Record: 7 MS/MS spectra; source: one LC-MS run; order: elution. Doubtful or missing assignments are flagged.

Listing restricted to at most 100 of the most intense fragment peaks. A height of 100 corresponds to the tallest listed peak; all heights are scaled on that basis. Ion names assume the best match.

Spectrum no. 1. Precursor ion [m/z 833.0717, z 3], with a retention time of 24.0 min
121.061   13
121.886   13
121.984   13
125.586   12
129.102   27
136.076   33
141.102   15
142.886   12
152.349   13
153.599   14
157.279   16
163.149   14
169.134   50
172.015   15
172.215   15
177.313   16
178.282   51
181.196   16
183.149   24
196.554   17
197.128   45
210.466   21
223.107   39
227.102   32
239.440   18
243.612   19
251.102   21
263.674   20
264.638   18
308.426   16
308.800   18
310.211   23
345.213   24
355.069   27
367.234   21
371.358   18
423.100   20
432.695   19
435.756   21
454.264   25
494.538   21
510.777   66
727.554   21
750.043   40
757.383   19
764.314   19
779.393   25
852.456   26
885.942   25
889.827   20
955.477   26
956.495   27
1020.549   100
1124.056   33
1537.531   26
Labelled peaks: 852.456 (y7+), 1020.549 (y9+), 510.777 (y9++), 1124.056 (y20++), 251.102 (b2+), 223.107 (a2+), 136.076 (Imm-Y)
Possible peptides:
  YSPELDSHGQYSLPASGKYELR (prob. 60%)

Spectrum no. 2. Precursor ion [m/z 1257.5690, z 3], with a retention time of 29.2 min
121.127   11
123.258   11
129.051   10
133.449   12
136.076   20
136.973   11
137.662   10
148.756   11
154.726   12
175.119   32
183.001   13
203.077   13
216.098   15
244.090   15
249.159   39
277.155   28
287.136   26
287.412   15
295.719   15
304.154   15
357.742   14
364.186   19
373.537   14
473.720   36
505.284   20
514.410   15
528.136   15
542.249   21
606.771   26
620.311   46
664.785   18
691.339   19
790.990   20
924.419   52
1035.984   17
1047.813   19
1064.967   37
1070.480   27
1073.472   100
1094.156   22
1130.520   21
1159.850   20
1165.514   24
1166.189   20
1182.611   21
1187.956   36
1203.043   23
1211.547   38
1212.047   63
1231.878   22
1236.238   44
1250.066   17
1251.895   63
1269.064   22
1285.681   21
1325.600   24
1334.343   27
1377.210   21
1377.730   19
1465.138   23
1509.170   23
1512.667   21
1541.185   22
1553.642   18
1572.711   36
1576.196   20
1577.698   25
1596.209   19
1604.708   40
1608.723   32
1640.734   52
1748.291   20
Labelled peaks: 175.119 (y1+), 505.284 (y4+), 473.720 (y8++), 542.249 (y9++), 606.771 (y10++), 1073.472 (y18++), 1211.547 (y20++), 1269.064 (y21++), 1325.600 (y22++), 277.155 (b2+), 364.186 (b3+), 691.339 (b7+), 1064.967 (y18-NH3++), 1203.043 (y20-NH3++), 1596.209 (y28-NH3++), 249.159 (a2+), 1251.895 (parent-NH3+++), 287.136 (int SQA), 136.076 (Imm-Y), 1212.047 (y20++ iso1)
Possible peptides:
  YLSQAGAGLMELDYLPSDKVYEDEHPNDDSSRR (prob. 90%)
Mods: none | Formula: C161H244N44O59S | Species: Escherichia coli

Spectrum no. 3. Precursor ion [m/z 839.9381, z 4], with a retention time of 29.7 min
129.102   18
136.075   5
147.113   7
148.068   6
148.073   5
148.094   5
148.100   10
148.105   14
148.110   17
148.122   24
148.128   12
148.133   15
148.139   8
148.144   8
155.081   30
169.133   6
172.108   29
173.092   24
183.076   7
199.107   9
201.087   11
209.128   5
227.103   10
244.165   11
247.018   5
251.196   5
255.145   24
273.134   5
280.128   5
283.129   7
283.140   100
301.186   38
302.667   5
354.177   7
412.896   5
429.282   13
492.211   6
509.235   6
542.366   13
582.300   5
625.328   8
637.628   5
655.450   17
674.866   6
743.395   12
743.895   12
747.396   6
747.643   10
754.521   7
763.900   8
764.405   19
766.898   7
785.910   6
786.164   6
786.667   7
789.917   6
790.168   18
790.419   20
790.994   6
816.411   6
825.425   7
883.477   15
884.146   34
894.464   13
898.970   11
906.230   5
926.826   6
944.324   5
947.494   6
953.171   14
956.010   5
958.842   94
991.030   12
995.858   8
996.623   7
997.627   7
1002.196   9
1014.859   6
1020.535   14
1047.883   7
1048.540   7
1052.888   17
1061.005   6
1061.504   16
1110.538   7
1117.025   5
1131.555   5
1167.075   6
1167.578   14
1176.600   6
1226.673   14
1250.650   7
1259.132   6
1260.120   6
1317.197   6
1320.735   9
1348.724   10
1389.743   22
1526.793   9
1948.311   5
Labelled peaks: 147.113 (y1+), 244.165 (y2+), 301.186 (y3+), 429.282 (y4+), 542.366 (y5+), 655.450 (y6+), 754.521 (y7+), 996.623 (y9+), 1226.673 (y11+), 1389.743 (y12+), 1526.793 (y13+), 763.900 (y13++), 898.970 (y16++), 991.030 (y18++), 1048.540 (y19++), 883.477 (y24+++), 958.842 (y26+++), 1020.535 (y28+++), 1052.888 (y29+++), 789.917 (y29++++), 201.087 (b2+), 129.102 (y1-H2O+), 183.076 (b2-H2O+), 280.128 (b3-H2O+), 173.092 (a2+), 283.140 (int PGQ), 354.177 (int APGQ), 509.235 (int PGQPE), 136.075 (Imm-Y), 790.168 (y29++++ iso1), 790.419 (y29++++ iso2), 997.627 (y9+ iso1)
Possible peptides:
  EAPGQPEPVRTVDALGNVHYDDNQVILKGPK (prob. 99%)
Mods: none | Formula: C147H234N42O48 | Species: Escherichia coli

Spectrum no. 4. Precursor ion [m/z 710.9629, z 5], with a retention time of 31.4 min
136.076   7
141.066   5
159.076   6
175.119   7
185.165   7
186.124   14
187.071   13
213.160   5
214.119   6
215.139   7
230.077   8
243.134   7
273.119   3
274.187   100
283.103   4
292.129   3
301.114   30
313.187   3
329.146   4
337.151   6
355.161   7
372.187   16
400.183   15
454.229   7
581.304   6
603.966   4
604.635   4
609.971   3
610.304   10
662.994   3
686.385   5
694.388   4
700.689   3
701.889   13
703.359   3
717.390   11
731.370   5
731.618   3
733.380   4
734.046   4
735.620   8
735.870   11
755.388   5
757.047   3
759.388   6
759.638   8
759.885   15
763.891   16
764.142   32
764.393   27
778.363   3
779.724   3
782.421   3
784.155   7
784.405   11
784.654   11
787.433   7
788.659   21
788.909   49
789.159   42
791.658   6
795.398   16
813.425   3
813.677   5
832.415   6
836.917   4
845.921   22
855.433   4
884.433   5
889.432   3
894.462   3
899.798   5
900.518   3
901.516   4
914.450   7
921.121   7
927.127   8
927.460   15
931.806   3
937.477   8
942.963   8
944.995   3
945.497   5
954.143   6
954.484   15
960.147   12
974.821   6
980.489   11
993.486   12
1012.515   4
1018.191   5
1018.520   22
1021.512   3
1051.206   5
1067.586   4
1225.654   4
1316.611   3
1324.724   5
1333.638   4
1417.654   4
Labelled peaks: 175.119 (y1+), 274.187 (y2+), 717.390 (y7+), 832.415 (y8+), 759.885 (y14++), 795.398 (y15++), 845.921 (y16++), 914.450 (y17++), 609.971 (y17+++), 942.963 (y18++), 993.486 (y19++), 733.380 (y21+++), 937.477 (y27+++), 980.489 (y28+++), 1018.191 (y29+++), 1051.206 (y30+++), 187.071 (b2+), 301.114 (b3+), 400.183 (b4+), 372.187 (y3-NH3+), 836.917 (y16-H2O++), 283.103 (b3-H2O+), 159.076 (a2+), 273.119 (a3+), 230.077 (int DGG), 313.187 (int NVV), 329.146 (int DNV)
Possible peptides:
  ADNVVLENGGRLDVLTGHTATNTRVDDGGTLDVR (prob. 99%)
Mods: none | Formula: C146H244N48O55 | Species: Escherichia coli

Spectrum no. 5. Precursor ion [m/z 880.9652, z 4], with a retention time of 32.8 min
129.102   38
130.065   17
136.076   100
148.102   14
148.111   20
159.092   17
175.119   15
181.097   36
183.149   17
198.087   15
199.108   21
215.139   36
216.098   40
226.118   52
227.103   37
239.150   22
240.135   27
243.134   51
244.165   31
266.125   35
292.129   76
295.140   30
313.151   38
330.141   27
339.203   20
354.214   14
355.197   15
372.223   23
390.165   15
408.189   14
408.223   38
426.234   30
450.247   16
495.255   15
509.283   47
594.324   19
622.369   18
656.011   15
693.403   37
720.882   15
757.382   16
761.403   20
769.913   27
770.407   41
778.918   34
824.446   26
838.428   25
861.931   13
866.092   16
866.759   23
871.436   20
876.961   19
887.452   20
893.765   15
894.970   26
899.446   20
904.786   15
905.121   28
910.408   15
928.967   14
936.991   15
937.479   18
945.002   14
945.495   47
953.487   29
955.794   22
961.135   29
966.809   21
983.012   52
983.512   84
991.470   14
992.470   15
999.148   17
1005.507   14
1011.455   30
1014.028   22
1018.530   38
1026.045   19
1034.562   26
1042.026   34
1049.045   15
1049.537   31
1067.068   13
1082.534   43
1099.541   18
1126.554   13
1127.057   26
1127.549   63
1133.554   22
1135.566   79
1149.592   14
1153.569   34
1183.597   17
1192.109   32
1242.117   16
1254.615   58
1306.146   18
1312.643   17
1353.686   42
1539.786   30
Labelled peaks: 244.165 (y2+), 372.223 (y3+), 509.283 (y4+), 622.369 (y5+), 693.403 (y6+), 824.446 (y7+), 953.487 (y8+), 1082.534 (y9+), 1153.569 (y10+), 1254.615 (y11+), 1353.686 (y12+), 1539.786 (y14+), 983.012 (y18++), 216.098 (b2+), 991.470 (b10+), 778.918 (b15++), 129.102 (y1-H2O+), 354.214 (y3-H2O+), 355.197 (y3-NH3+), 1135.566 (y10-H2O+), 198.087 (b2-H2O+), 757.382 (b8-H2O+), 1183.597 (b12-H2O+), 1312.643 (b13-NH3+), 769.913 (b15-H2O++), 1026.045 (b20-H2O++), 295.140 (int PQS-H2O), 313.151 (int PQS), 339.203 (int PIQ), 426.234 (int PQSI), 450.247 (int ALHQ), 983.512 (y18++ iso1), 992.470 (b10+ iso1)
Possible peptides:
  QSATGTKTDTPIQKVPQSISVVTAEEMALHQPK (prob. 90%)
Mods: none | Formula: C151H254N42O52S | Species: Escherichia coli

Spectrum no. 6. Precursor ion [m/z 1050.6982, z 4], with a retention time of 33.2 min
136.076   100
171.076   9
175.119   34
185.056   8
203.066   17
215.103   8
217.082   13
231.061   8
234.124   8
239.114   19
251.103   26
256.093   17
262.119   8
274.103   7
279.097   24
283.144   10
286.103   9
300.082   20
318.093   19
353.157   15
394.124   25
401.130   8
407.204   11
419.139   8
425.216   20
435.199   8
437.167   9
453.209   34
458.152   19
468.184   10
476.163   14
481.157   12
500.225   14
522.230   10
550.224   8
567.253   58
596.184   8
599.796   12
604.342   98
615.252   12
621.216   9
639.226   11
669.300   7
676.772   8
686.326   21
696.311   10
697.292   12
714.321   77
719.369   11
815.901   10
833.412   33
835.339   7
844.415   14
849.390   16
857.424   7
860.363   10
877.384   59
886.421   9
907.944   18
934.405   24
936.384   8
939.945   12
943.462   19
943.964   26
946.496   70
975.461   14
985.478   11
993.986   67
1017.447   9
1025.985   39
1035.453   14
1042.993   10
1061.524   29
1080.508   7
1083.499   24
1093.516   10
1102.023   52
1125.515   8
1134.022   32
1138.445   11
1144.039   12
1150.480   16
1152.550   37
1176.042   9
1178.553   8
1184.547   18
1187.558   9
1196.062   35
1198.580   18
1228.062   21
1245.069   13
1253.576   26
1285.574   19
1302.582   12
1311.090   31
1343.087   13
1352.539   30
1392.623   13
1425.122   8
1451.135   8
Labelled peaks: 175.119 (y1+), 604.342 (y5+), 719.369 (y6+), 833.412 (y7+), 946.496 (y8+), 1061.524 (y9+), 1198.580 (y10+), 599.796 (y10++), 815.901 (y13++), 939.945 (y15++), 975.461 (y16++), 1025.985 (y17++), 1083.499 (y18++), 1134.022 (y19++), 1184.547 (y20++), 1228.062 (y21++), 1285.574 (y22++), 1343.087 (y23++), 215.103 (b2+), 453.209 (b4+), 567.253 (b5+), 714.321 (b6+), 877.384 (b7+), 934.405 (b8+), 1035.453 (b9+), 1150.480 (b10+), 1352.539 (b12+), 676.772 (b12++), 907.944 (y15-CH4SO++), 943.462 (y16-CH4SO++), 993.986 (y17-CH4SO++), 1102.023 (y19-CH4SO++), 1125.515 (y19-NH3++), 1152.550 (y20-CH4SO++), 1176.042 (y20-NH3++), 1196.062 (y21-CH4SO++), 1253.576 (y22-CH4SO++), 1311.090 (y23-CH4SO++), 435.199 (b4-H2O+), 550.224 (b5-NH3+), 696.311 (b6-H2O+), 697.292 (b6-NH3+), 860.363 (b7-NH3+), 425.216 (a4+), 686.326 (a6+), 849.390 (a7+), 185.056 (int DS-H2O), 203.066 (int DS), 217.082 (int DT), 231.061 (int DD), 234.124 (int NF-CO), 239.114 (int TH), 251.103 (int DY-CO), 256.093 (int GTD-H2O), 262.119 (int NF), 274.103 (int GTD), 279.097 (int DY), 300.082 (int DSD-H2O), 318.093 (int DSD), 353.157 (int THN), 394.124 (int DYD), 419.139 (int TDSD), 437.167 (int YGTD), 468.184 (int DTHN), 481.157 (int DSDY), 500.225 (int THNF), 136.076 (Imm-Y), 943.964 (y16-CH4SO++ iso1)
Possible peptides:
  VDTHNFYGTDSDYDDSTTDTATM[Oxidation]RFEHDINDNTTIR (prob. 98%)
Mods: oxidation on M23 | Formula: C174H255N49O71S | Species: Escherichia coli

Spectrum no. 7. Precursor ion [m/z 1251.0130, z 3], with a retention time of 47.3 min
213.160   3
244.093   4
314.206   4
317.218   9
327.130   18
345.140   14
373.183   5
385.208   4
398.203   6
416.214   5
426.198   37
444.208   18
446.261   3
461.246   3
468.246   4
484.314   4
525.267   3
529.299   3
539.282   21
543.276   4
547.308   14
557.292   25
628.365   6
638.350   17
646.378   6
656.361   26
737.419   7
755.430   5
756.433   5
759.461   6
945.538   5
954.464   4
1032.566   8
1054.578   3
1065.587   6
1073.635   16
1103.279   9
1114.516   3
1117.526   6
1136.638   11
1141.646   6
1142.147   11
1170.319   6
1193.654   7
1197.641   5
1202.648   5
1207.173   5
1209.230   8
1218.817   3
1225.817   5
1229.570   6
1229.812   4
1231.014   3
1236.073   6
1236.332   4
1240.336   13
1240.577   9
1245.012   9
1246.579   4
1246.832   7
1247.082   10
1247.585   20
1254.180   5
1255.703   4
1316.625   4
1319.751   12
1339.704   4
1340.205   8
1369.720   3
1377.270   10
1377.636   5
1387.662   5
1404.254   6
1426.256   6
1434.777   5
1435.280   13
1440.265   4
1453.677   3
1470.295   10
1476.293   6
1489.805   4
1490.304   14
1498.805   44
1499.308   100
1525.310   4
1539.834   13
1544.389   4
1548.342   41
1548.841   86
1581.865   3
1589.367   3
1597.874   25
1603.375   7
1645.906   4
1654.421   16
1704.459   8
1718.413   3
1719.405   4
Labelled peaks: 317.218 (y3+), 446.261 (y4+), 547.308 (y5+), 646.378 (y6+), 759.461 (y7+), 945.538 (y8+), 1073.635 (y9+), 1141.646 (y21++), 1255.703 (y23++), 1319.751 (y24++), 1377.270 (y25++), 1434.777 (y26++), 1470.295 (y27++), 1498.805 (y28++), 1548.342 (y29++), 1597.874 (y30++), 1654.421 (y31++), 244.093 (b3+), 345.140 (b4+), 444.208 (b5+), 557.292 (b6+), 656.361 (b7+), 755.430 (b8+), 1339.704 (b27++), 529.299 (y5-H2O+), 628.365 (y6-H2O+), 1426.256 (y26-NH3++), 1489.805 (y28-H2O++), 1490.304 (y28-NH3++), 1589.367 (y30-NH3++), 1645.906 (y31-NH3++), 327.130 (b4-H2O+), 426.198 (b5-H2O+), 539.282 (b6-H2O+), 638.350 (b7-H2O+), 737.419 (b8-H2O+), 416.214 (a5+), 1245.012 (parent-H2O+++), 213.160 (int VL), 314.206 (int TVL), 1142.147 (y21++ iso1), 1340.205 (b27++ iso1), 1435.280 (y26++ iso1), 1499.308 (y28++ iso1), 1548.841 (y29++ iso1)
Possible peptides:
  GDATVLVVGADDKVETRPIVASQAIGDKWLVTEGLK (prob. 99%)
Mods: none | Formula: C166H276N44O54 | Species: Escherichia coli

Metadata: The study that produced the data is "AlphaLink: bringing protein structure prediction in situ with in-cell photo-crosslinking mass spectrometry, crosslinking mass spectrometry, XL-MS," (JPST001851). The biological source of the sample is Escherichia coli. Photo-leucine labelled E. coli UV-crosslinked in cells; membrane enrichment, SDS-PAGE in-gel trypsin digestion, SCX then SEC fractionation; C18 nanoLC on Orbitrap Fusion Lumos, DDA, decision-tree HCD, Orbitrap MS2. Experimental condition: run type: fraction series; strain: K12; material: cells; treatment: photo-leucine labelling and in-cell UV crosslinking; dose: 0.75 mM photo-leucine; time: 22 h growth; medium: M9 minimal medium with 0.2% glucose; extract: membrane fraction, crosslinked peptides enriched by SCX and SEC; fraction: SCX20_SEC6. Enzyme used for proteolysis: trypsin. Instrument for these spectra: Orbitrap Fusion Lumos.